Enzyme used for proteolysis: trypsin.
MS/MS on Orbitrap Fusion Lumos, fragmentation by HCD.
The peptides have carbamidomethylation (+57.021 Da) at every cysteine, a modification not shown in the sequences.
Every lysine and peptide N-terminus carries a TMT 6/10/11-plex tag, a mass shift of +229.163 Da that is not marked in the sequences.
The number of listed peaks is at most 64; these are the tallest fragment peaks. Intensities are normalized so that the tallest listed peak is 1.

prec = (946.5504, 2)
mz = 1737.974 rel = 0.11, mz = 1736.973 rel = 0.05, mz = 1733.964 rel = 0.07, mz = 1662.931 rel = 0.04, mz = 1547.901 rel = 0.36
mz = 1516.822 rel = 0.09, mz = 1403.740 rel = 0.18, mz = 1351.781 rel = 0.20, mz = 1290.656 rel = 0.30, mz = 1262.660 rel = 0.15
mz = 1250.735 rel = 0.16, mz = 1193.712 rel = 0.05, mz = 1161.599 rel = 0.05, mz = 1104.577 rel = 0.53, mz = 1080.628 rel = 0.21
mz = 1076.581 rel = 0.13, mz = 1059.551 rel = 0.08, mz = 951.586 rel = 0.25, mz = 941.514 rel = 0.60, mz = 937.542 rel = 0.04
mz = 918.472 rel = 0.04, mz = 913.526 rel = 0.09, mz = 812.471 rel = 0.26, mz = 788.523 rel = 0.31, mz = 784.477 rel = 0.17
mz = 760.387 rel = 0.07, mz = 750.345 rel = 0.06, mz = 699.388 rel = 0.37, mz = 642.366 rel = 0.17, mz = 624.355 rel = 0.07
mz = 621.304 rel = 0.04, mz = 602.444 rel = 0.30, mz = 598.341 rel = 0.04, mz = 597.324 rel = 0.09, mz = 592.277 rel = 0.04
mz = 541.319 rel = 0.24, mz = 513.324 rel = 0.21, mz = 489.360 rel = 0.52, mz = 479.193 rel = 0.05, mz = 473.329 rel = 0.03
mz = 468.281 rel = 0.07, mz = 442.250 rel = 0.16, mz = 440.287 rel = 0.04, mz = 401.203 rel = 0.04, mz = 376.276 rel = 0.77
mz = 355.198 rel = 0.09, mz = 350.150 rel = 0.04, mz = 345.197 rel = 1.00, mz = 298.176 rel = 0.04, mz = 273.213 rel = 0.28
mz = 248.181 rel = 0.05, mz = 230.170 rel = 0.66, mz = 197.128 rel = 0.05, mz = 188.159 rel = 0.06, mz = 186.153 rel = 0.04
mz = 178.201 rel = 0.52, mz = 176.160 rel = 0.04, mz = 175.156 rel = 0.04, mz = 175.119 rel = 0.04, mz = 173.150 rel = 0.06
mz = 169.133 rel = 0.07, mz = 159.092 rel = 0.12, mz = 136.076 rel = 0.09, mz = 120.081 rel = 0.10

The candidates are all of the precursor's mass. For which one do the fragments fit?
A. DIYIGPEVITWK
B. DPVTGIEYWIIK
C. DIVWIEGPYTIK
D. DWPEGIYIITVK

B, namely DPVTGIEYWIIK.

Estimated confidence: 0.99
Annotation:
376.276: y1
489.360: y2
602.444: y3
788.523: y4
951.586: y5
1080.628: y6
1193.712: y7
1250.735: y8
1351.781: y9
1547.901: y11
345.197: b1
442.250: b2
541.319: b3
642.366: b4
699.388: b5
812.471: b6
941.514: b7
1104.577: b8
1290.656: b9
1403.740: b10
1516.822: b11
624.355: b4-H2O
513.324: a3
784.477: a6
1076.581: a8
1262.660: a9
937.542: precursor-H2O²⁺
169.133: internal-PV-CO
197.128: internal-PV
298.176: internal-PVT
350.150: internal-YW
355.198: internal-PVTG
401.203: internal-TGIE
468.281: internal-PVTGI
479.193: internal-EYW
592.277: internal-IEYW
597.324: internal-PVTGIE
136.076: imm(Y)
159.092: imm(W)
230.170: intact tag